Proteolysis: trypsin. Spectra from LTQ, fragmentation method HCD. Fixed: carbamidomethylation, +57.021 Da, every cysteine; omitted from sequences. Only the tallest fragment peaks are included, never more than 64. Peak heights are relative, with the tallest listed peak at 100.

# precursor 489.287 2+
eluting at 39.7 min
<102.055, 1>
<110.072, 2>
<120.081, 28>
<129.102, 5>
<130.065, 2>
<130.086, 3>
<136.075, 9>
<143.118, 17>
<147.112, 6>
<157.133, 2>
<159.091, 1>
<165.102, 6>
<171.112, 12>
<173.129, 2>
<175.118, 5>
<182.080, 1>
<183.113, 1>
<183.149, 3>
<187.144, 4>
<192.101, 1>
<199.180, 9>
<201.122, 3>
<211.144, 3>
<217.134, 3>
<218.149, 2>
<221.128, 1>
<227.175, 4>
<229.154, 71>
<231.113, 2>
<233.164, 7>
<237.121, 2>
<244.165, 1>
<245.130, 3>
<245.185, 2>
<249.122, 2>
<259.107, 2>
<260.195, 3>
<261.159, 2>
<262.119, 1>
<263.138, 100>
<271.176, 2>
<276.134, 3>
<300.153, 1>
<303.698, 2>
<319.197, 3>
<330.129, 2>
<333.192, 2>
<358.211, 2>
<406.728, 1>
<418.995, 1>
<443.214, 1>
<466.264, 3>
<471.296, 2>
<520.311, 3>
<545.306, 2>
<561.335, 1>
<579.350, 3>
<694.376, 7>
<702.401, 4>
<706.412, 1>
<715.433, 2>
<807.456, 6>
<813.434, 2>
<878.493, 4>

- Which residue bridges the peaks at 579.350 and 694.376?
  The two peaks differ by 115.026; this matches aspartate (D), residue mass 115.027.

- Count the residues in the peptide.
  It contains 9 residues.

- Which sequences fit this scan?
  VAIDIFTAK (99%)

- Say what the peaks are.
  immonium F (120.081), y1-H2O (129.102), y1-NH3 (130.086), a2 (143.118), y1 (147.112), b2 (171.112), y2-NH3 (201.122), y2 (218.149), internal-AID (300.153), y3 (319.197), y4 (466.264), y5-H2O (561.335), y5 (579.350), y6 (694.376), y7 (807.456), y8 (878.493)

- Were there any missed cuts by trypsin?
  There are none.

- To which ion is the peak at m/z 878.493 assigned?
  That peak, m/z 878.493, is y8: the last 8 residues (AIDIFTAK), charge 1+.

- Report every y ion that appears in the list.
  y1, y2, y3, y4, y5, y6, y7 and y8.